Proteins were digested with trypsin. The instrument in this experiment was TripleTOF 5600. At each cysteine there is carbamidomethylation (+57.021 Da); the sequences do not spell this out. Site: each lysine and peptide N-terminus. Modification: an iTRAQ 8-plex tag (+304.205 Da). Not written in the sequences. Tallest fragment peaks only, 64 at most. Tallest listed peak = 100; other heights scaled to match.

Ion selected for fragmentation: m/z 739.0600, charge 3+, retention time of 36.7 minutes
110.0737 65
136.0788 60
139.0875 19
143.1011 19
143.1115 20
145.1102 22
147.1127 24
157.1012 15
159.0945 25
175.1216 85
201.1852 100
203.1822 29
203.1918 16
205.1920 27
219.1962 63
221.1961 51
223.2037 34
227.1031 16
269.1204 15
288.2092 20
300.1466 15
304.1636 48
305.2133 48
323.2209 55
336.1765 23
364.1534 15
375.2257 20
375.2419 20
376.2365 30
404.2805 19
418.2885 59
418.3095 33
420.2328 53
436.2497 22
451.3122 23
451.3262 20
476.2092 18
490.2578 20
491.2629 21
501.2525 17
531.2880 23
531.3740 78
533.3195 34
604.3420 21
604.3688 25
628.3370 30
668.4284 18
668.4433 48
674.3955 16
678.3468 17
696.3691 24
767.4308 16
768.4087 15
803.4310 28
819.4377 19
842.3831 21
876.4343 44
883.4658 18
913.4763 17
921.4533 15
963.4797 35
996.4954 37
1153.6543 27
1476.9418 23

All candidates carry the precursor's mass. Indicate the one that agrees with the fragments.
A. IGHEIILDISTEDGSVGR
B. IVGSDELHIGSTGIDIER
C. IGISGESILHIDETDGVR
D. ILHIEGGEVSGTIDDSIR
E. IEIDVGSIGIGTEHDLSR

Choose D, ILHIEGGEVSGTIDDSIR. b and y ion matches: 2 for A, 4 for B, 2 for C, 9 for D and 4 for E.

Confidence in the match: 0.99
Fragment annotation:
mz,ion
175.1216,y1
375.2419,y3
490.2578,y4
876.4343,y8
963.4797,y9
418.2885,b1
531.3740,b2
668.4433,b3
1153.6543,b8
110.0737,Imm-H
305.2133,cleaved tag